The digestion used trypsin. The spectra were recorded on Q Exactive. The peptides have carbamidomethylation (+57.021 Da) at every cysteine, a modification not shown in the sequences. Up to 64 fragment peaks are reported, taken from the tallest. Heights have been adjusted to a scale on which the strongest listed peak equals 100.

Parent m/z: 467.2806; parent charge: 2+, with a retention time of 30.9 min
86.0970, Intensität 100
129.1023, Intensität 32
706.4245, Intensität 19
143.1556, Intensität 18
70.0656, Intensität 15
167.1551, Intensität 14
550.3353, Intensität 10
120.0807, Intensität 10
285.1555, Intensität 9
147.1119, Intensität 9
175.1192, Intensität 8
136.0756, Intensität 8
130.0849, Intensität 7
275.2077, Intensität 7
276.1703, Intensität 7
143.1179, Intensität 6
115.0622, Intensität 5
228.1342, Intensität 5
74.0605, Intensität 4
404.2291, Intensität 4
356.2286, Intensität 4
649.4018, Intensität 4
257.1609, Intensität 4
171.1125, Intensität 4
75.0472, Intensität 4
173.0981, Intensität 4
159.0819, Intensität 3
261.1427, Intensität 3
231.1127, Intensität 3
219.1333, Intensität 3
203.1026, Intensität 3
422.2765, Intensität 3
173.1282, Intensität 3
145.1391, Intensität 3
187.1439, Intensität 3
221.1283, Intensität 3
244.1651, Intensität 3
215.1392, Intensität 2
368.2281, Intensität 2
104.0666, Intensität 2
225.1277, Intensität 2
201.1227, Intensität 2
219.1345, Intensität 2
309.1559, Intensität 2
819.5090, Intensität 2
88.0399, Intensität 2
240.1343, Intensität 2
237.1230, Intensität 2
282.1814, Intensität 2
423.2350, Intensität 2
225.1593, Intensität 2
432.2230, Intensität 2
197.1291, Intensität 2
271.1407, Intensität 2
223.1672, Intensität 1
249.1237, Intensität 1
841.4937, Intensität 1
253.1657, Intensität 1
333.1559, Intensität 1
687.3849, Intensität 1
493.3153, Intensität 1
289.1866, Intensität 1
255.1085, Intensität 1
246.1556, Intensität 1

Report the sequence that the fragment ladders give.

Neutral precursor mass: 932.547 Da, from m/z 467.2806 at charge 2+.

y ladder from the C-terminus, baseline water + proton = 19.018:
y1 147.1119: +128.0941 = K
y2 275.2077: +128.0958 = K
y3 422.2765: +147.0688 = F
y4 493.3153: +71.0388 = A
y5 550.3353: +57.0200 = G
y6 649.4018: +99.0665 = V
y7 706.4245: +57.0227 = G
y8 819.5090: +113.0845 = L/I
Last y ion to whole peptide (MH+): 114.04 = tentatively N, or G + G

b ions read from the N-terminal end; the starting point is a proton (1.007):
b? 228.1342: +227.1269 = a gap that could be A + R, or L/I + N, or Q + V
b? 285.1555: +57.0213 = G

The steps fix [gap 114.04]LGVGAFKK, where a mass stands for residues that they leave open. Mass does not tell L from I, so L stands for either.

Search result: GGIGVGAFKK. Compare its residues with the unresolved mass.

114.04: GG, 114.043 by calculation
The peptide's calculated mass is 932.544 Da.

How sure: 99%
Annotated peaks:
86.10	immonium L/I
120.08	immonium F
129.10	y1-H2O
130.08	y1-NH3
143.12	internal GI-CO
147.11	y1
171.11	internal GI
228.13	b3
257.16	a4
275.21	y2
276.17	internal FK
285.16	b4
404.23	internal GAFK
422.28	y3
423.24	b6-H2O
493.32	y4
550.34	y5
649.40	y6
706.42	y7
819.51	y8